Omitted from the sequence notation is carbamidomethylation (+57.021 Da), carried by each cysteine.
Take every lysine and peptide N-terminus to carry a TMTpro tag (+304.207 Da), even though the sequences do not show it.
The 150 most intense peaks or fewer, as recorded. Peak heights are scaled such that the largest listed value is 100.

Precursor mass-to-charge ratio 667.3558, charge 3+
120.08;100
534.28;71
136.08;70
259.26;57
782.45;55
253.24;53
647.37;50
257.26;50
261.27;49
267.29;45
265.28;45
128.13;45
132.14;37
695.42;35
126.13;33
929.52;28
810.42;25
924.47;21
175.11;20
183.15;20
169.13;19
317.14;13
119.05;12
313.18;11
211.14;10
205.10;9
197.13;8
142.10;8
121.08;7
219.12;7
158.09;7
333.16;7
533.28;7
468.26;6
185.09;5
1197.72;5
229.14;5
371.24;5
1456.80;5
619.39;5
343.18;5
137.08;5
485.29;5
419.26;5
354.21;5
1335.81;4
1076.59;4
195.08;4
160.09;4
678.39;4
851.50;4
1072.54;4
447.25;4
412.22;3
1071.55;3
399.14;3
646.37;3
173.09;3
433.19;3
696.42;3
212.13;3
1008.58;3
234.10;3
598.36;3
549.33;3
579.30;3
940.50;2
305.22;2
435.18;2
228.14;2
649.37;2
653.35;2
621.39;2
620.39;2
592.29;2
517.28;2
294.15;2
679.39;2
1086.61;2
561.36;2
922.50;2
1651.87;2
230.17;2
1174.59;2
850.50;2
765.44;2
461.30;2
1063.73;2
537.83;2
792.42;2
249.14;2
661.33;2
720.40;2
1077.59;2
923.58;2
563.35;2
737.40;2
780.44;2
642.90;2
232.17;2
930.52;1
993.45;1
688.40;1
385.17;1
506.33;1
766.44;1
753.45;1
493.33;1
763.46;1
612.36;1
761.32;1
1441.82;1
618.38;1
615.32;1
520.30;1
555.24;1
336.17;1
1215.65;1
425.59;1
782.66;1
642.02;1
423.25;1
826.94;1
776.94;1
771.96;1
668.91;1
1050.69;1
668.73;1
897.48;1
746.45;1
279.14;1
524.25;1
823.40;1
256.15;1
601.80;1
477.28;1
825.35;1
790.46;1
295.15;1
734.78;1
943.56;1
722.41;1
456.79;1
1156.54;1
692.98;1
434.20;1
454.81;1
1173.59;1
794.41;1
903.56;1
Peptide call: NDIYNFFSPLNPVR
Conf.: 99%
Modifications: only the fixed ones; Molecular formula: C87[13C]7H139N21[15N]2O25; Precursor error: -1.6 ppm; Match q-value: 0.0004; Neutral mass: 1999.046 Da; Specificity: one end was not made by the enzyme
Fragment annotation: 120.08 [F immonium] | 121.08 [F immonium isotope] | 126.13 [tag reporter] | 128.13 [tag reporter] | 132.14 [tag reporter] | 136.08 [Y immonium] | 137.08 [Y immonium isotope] | 158.09 [y1-NH3] | 169.13 [internal PV-CO] | 197.13 [internal PV] | 211.14 [internal PL] | 354.21 [y3-NH3] | 371.24 [y3] | 419.26 [b1] | 468.26 [y4-NH3] | 485.29 [y4] | 534.28 [b2] | 598.36 [y5] | 647.37 [b3] | 678.39 [y6-NH3] | 679.39 [y6-NH3 isotope] | 695.42 [y6] | 696.42 [y6 isotope] | 782.45 [y7] | 792.42 [b4-H2O] | 810.42 [b4] | 924.47 [b5] | 929.52 [y8] | 930.52 [y8 isotope] | 1071.55 [b6] | 1072.54 [b6 isotope] | 1076.59 [y9] | 1077.59 [y9 isotope] | 1173.59 [y10-NH3]

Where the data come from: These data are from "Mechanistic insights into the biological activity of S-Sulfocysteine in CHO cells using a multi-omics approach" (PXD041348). The sample analysed here came from Cricetulus griseus. Digest: trypsin. Note that the instrument was timsTOF Pro.